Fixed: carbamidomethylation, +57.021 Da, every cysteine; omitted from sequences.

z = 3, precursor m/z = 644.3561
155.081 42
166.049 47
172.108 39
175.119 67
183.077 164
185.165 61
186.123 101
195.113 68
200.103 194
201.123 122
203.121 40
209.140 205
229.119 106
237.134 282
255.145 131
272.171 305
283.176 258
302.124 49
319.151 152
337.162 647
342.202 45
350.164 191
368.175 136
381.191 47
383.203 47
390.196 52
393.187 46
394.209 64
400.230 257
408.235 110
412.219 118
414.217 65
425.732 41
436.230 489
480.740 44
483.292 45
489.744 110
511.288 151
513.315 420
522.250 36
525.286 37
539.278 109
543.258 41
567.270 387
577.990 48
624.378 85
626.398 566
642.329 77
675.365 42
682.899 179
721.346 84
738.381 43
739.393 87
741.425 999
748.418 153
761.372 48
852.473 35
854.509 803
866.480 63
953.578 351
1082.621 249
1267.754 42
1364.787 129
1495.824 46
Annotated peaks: y1 (175.119) | y2 (272.171) | y3 (400.230) | y4 (513.315) | y5 (626.398) | y6 (741.425) | y7 (854.509) | y8 (953.578) | y9 (1082.621) | y12 (1364.787) | y12^2 (682.899) | y13 (1495.824) | y13^2 (748.418) | y15^2 (866.480) | y15^3 (577.990) | b2 (200.103) | b3 (337.162) | b4 (436.230) | b5 (567.270) | b7 (721.346) | b9^2 (489.744) | b10^2 (539.278) | y2-NH3 (255.145) | y3-NH3 (383.203) | b2-NH3 (183.077) | b3-H2O (319.151) | b9-H2O^2 (480.740) | a2 (172.108) | a4 (408.235) | internal-PG (155.081) | internal-GK (186.123) | internal-EV-CO (201.123) | internal-HV-CO (209.140) | internal-EV (229.119) | internal-HV (237.134) | internal-PGK (283.176) | internal-EVL (342.202) | internal-HVM (368.175) | internal-PGKE (412.219) | internal-MPGK (414.217) | internal-PGKEV (511.288)
ID: AQHVMPGKEVLDLIQPR (high)
Formula: C85H143N25O24S; Monoisotopic mass: 1930.0459 Da; Explained intensity: 87%; Bond coverage: 14 of 16; From protein: Peptidyl-prolyl cis-trans isomerase (LtaPh_2214200, A0A640KGD5); Location: 212-228; Measured neutral mass: 1930.046 Da; Residues whose order the peaks leave open: A1-Q2, P6-G7

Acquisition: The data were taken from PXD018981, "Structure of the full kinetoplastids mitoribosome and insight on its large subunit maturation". Species listed for the study: Leishmania tarentolae and Trypanosoma cruzi cruzi. Digested with trypsin. Instrument: Q Exactive.